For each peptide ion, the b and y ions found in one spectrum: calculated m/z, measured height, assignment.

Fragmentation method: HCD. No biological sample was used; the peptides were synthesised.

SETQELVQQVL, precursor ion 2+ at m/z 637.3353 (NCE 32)
132.102;70 y1
217.082;70 b2
231.170;52 y2
318.130;20 b3
359.229;15 y3
446.188;15 b4
487.287;19 y4
575.231;68 b5
688.315;100 b6
787.383;60 b7
915.442;37 b8
1043.500;30 b9
1142.569;7 b10

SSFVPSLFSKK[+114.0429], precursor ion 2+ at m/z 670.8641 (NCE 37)
175.071;7 b2
261.156;23 y1
322.140;42 b3
389.251;39 y2
421.208;4 b4
460.764;13 y7^2+
476.283;44 y3
623.351;32 y4
736.435;18 y5
823.467;23 y6
920.520;100 y7
1019.588;3 y8

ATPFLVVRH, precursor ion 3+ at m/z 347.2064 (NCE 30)
156.077;27 y1
173.092;38 b2
255.661;7 y4^2+
312.178;12 y2
385.737;10 y6^2+
411.246;47 y3
434.264;10 y7^2+
510.315;78 y4
623.399;100 y5
770.467;64 y6

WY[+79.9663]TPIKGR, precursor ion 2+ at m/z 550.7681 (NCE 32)
175.119;7 y1
232.140;25 y2
285.690;6 y5^2+
336.214;6 y6^2+
360.235;21 y3
430.116;49 b2
457.728;7 y7^2+
473.319;6 y4
531.164;24 b3
570.372;100 y5
671.420;82 y6
741.301;3 b5
914.450;40 y7

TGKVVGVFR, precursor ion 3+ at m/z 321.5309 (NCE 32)
159.076;5 b2
175.119;68 y1
287.171;10 b3
322.187;100 y2
386.240;19 b4
421.256;18 y3
478.277;86 y4
542.330;7 b6
577.346;42 y5
676.414;31 y6

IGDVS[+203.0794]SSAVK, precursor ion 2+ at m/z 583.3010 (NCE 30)
147.113;22 y1
171.113;56 b2
246.181;14 y2
286.140;100 b3
317.218;25 y3
385.208;25 b4
404.250;64 y4
491.282;79 y5
781.394;31 y6
880.462;12 y7
995.489;17 y8
1052.511;33 y9